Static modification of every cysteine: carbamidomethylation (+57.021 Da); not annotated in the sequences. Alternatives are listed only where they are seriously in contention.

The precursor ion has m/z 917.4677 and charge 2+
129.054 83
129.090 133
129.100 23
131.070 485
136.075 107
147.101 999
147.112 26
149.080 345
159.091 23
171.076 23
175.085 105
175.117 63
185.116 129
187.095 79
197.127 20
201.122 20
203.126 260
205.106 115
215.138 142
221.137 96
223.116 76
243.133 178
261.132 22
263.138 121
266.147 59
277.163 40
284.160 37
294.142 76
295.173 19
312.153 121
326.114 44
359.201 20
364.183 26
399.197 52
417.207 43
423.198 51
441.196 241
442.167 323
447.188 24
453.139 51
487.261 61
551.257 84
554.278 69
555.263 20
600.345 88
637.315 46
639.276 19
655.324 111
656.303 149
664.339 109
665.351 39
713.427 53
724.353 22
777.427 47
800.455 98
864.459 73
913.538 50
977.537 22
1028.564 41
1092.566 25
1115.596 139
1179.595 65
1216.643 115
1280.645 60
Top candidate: (-17.03)-QSLELTSDLSILQM(+15.99)TR [very high]
Theoretical neutral mass: 1832.9190 Da; Error: +1.0 ppm; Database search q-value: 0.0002; Observed mass: 1832.921 Da; Stretches of unproven order: Q1-L3, M14-T15
Fragment ions:
175.117,y1
423.198,y3
551.257,y4
664.339,y5
777.427,y6
864.459,y7
977.537,y8
1092.566,y9
1179.595,y10
1280.645,y11
312.153,b3
441.196,b4
554.278,b5
655.324,b6
359.201,y3-64
487.261,y4-64
600.345,y5-64
713.427,y6-64
800.455,y7-64
913.538,y8-64
1028.564,y9-64
1115.596,y10-64
1216.643,y11-64
294.142,b3-18
637.315,b6-18
724.353,b7-18
171.076,a2
284.160,a3

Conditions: Sample species: Sus scrofa domesticus. Protein cleavage by trypsin. Instrument: Q Exactive, HCD.